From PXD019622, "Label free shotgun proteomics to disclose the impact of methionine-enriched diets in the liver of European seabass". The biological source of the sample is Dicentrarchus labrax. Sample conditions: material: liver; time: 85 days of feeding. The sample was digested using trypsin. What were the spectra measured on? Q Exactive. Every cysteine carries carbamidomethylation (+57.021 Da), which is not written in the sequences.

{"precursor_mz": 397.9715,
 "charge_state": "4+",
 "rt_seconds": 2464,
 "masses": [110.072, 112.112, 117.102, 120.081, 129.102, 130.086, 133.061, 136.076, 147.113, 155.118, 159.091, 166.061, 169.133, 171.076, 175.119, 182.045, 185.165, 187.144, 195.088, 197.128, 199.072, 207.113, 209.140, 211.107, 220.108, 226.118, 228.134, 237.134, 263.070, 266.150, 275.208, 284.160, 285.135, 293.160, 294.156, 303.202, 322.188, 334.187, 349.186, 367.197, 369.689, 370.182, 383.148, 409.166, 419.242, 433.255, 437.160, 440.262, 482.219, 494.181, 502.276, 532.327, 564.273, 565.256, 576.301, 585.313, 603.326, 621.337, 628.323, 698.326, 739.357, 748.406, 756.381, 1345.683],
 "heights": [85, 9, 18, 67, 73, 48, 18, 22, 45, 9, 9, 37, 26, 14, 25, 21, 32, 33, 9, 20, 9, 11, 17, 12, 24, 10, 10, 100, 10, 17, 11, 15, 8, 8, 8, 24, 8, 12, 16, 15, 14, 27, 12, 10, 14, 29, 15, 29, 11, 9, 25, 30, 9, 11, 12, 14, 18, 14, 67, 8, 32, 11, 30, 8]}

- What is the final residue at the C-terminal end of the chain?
  K = lysine.

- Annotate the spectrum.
  y(1) (147.113), y(3) (303.202), y(4) (440.262), y(6) (628.323), y(7) (756.381), b(2) (237.134), b(3) (334.187), b(4) (433.255), b(6) (621.337), y(1)-H2O (129.102), y(1)-NH3 (130.086), y(7)-NH3 (739.357), y(7)-NH3++ (370.182), b(5)-H2O (502.276), b(6)-H2O (603.326), a(2) (209.140), internal PV-CO (169.133), internal HG (195.088), internal PV (197.128), internal VQ (228.134), internal PVS-H2O (266.150), internal PVS (284.160), internal HGV (294.156), internal GMHG (383.148), imm H (110.072)

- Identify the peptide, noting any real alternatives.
  VHPVSTLVQGMHGVK, very high

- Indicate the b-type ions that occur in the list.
  b2, b3, b4 and b6.